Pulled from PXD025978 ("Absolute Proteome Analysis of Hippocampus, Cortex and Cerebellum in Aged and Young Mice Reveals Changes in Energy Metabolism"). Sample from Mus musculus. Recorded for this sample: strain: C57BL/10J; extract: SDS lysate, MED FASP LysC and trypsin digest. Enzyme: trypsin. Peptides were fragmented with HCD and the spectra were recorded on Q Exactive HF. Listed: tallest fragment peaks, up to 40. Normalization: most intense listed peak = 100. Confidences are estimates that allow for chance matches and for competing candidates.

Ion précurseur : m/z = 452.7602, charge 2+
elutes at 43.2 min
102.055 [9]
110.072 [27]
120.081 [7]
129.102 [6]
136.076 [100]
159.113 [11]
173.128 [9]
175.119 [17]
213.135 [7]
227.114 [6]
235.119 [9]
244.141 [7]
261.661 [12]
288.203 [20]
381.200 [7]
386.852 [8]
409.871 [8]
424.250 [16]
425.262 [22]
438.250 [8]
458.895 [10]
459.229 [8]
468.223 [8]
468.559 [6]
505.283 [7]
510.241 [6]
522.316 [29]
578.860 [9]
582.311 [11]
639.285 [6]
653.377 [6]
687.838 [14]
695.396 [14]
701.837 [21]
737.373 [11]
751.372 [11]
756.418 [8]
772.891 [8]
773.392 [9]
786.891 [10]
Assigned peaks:
175.12 y1
425.26 y3
522.32 y4
261.66 y4 2+
505.28 y4-NH3
102.06 immonium E
110.07 immonium H
Rank 1: RPEPLHR
Confidence in the match: medium, 75%